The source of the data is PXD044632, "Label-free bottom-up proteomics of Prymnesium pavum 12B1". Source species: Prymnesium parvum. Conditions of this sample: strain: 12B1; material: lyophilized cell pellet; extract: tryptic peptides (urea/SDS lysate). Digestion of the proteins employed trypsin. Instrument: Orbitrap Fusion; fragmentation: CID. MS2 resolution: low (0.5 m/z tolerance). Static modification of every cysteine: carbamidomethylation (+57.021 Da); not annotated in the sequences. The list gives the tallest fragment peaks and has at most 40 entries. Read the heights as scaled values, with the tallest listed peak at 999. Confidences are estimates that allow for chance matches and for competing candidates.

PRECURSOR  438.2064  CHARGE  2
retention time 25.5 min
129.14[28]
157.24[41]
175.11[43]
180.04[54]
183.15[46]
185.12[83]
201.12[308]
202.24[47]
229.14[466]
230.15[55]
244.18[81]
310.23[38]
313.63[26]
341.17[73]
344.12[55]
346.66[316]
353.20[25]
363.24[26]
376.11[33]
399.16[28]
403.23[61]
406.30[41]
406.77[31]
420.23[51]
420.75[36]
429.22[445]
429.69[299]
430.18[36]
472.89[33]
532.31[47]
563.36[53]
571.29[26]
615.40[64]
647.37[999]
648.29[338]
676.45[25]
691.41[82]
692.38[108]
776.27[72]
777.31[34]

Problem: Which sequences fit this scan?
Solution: VEDELDR [0.99]

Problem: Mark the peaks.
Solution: y1+ = 175.11; a2+ = 201.12; b2+ = 229.14; b3+ = 344.12; y3+ = 403.23; precursor-H2O++ = 429.22; y4+ = 532.31; y5+ = 647.37; y5+ M+1 = 648.29; y6+ = 776.27; y6+ M+1 = 777.31

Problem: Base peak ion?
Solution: The peak at m/z 647.37 is the ion y5+, which here means the last 5 residues (DELDR), charge 1+.